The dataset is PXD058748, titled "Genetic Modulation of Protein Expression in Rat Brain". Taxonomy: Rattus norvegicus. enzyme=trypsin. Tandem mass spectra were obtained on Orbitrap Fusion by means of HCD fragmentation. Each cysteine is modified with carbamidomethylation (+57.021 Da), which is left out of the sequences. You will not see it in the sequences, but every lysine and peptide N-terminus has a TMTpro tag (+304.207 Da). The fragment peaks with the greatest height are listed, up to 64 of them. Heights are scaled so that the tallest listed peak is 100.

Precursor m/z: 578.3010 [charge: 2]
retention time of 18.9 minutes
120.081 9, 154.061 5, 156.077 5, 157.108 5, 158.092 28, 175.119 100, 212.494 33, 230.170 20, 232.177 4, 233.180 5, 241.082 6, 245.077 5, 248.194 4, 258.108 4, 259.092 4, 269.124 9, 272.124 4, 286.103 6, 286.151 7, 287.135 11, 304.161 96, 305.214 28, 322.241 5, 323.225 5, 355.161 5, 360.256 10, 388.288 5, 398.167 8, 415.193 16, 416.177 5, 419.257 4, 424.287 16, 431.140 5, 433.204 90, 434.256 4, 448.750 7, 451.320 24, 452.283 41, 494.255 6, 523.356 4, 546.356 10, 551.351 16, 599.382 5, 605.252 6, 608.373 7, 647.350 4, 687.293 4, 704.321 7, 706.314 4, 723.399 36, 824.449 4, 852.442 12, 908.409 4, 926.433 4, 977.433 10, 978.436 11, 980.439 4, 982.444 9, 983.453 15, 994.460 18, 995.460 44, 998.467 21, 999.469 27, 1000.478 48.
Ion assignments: 175.119 = y1, 304.161 = y2, 433.204 = y3, 452.283 = b1, 723.399 = b4, 158.092 = y1-NH3, 305.214 = intact tag, 424.287 = a1, 415.193 = y3-H2O, 551.351 = b2, 852.442 = b5, 287.135 = y2-NH3, 120.081 = immonium F, 704.321 = y6, 608.373 = b3, 286.151 = y2-H2O, 241.082 = int(EE-H2O), 605.252 = y5, 157.108 = y1-H2O, 245.077 = int(DE), 416.177 = y3-NH3, 431.140 = int(GDEE), 687.293 = y6-NH3, 523.356 = a2, 824.449 = a5, 272.124 = int(VGD), 259.092 = int(EE)
Peptide candidates:
#1 FVGDEER, probability 99%
Mods: only the fixed ones; Precursor mass error: -1.6 ppm; Bonds covered: 6 of 6; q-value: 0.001; Protein: RCG25289 (Epm2aip1, A6I3J2); Taxon: Rattus norvegicus; Measured neutral mass: 1154.587 Da; Stretches of unproven order: none